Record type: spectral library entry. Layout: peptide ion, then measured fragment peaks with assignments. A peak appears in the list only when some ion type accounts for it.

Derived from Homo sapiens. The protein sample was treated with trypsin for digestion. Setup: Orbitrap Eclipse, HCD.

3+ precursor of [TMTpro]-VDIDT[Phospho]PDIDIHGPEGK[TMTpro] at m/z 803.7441
110.071 55 H immonium
155.081 4 int GP
195.087 17 int HG
213.086 14 int PD
223.155 4 int IH-CO
251.150 11 int IH
305.214 14 whole tag
308.171 4 int IHG
366.176 5 int DIH
367.722 6 y4++
376.287 10 a1+
404.282 23 b1+
421.182 5 int HGPE
441.197 20 int PDID
451.319 13 y1+
455.756 5 y6-H2O++
464.761 34 y6++
508.341 34 y2+
519.309 50 b2+
521.304 5 y7++
619.372 5 y3-H2O+
632.393 24 b3+
637.383 12 y3+
734.435 58 y4+
741.398 6 y11++
747.419 38 b4+
791.456 100 y5+
830.456 61 b5-H3PO4+
928.514 20 y6+
1041.597 4 y7+
1042.533 10 b7-H3PO4+
1140.509 6 b7+
1156.622 6 y8+
1270.644 19 b9-H3PO4+
1271.646 24 b9-H3PO4+ isotope
1383.728 5 b10-H3PO4+
1384.730 7 y10+
Probability: 99%

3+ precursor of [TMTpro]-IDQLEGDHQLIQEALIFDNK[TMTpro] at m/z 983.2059
110.071 33 H immonium
242.149 6 int QL
258.108 4 int QE
266.124 10 int HQ
305.214 20 whole tag
329.145 8 int QEA
390.303 7 a1+
418.298 15 b1+
438.172 7 int GDHQ
442.229 6 int IQEA
451.320 23 y1+
533.325 29 b2+
548.337 4 y2-NH3+
565.362 36 y2+
606.813 44 b8++
661.383 22 b3+
661.836 10 b9-H2O++
670.841 100 b9++
680.389 21 y3+
718.378 4 b10-H2O++
718.876 6 b10-NH3++
727.383 50 b10++
727.884 53 b10++ isotope
774.467 16 b4+
783.925 17 b11++
784.427 19 b11++ isotope
827.457 36 y4+
847.953 10 b12++
848.455 12 b12++ isotope
903.508 18 b5+
912.474 10 b13++
912.976 17 b13++ isotope
940.540 17 y5+
947.994 5 b14++
960.531 6 b6+
1053.623 7 y6+
1075.556 57 b7+
1124.660 7 y7+
1212.615 10 b8+
1253.702 4 y8+
1340.674 4 b9+
Probability: 99%

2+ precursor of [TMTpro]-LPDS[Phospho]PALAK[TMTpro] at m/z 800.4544
141.102 6 int PA-CO
169.096 11 int PA
305.214 33 whole tag
390.303 40 a1+
418.298 100 b1+
451.319 28 y1+
522.356 27 y2+
548.174 4 int PDS[Phospho]PA
630.377 12 b3+
635.440 14 y3+
699.398 18 b4-H3PO4+
706.476 4 y4+
803.529 26 y5+
872.550 12 y6-H3PO4+
1084.628 11 y8-H3PO4+
Probability: 99%

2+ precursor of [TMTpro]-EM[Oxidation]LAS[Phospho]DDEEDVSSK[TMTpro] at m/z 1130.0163
305.213 42 whole tag
406.261 22 a1+
434.256 100 b1+
451.319 48 y1+
517.293 29 b2-CH4SO+
538.351 45 y2+
581.291 14 b2+
625.382 57 y3+
630.376 26 b3-CH4SO+
694.373 9 b3+
701.414 16 b4-CH4SO+
724.451 35 y4+
765.409 9 b4+
839.477 13 y5+
1097.560 8 y7+
1098.561 10 y7+ isotope
1099.566 10 y7+ 2nd isotope
1212.589 6 y8+
Probability: 99%

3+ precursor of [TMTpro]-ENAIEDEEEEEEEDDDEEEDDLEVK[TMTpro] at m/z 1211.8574
217.081 6 int ED-CO
231.097 7 int EE-CO
241.081 43 int EE-H2O
245.076 22 int ED
259.091 23 int EE
305.213 17 whole tag
356.107 10 int EDE-H2O
370.123 12 int EEE-H2O
374.117 9 int EDE
388.134 8 int EEE
434.256 17 b1+
451.319 100 y1+
548.299 26 b2+
550.387 47 y2+
591.339 14 a3+
619.335 56 b3+
679.429 29 y3+
732.419 42 b4+
792.513 18 y4+
861.461 21 b5+
907.540 7 y5+
976.488 31 b6+
1022.564 16 y6+
1105.529 18 b7+
1234.571 19 b8+
1363.616 13 b9+
Probability: 99%